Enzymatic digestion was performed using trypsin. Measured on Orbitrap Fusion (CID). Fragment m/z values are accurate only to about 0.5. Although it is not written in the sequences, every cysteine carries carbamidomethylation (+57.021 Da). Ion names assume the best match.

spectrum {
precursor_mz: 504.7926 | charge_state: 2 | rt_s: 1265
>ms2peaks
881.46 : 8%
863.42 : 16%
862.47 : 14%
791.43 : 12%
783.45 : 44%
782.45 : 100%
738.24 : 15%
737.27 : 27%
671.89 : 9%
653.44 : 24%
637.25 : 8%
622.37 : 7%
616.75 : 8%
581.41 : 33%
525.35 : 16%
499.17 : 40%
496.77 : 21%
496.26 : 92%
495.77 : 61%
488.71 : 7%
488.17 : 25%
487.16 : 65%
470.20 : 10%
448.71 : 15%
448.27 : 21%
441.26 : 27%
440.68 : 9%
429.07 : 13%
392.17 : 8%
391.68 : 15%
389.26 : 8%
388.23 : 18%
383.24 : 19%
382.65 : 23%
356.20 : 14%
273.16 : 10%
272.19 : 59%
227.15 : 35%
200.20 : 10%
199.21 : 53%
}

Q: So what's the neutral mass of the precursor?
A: 1007.571 Da. Working: subtract the proton mass 1.00728 from the m/z, then multiply by 2.

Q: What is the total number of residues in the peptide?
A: Residues: 9.

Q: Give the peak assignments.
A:
388.23 y4
525.35 y5
653.44 y6
782.45 y7
391.68 y7²⁺
448.27 y8²⁺
227.15 b2
356.20 b3
791.43 b7
862.47 b8
199.21 a2
496.26 prec-H2O²⁺
783.45 y7 13C

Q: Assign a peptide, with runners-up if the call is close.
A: LIEQHGLAK [very high, 99%]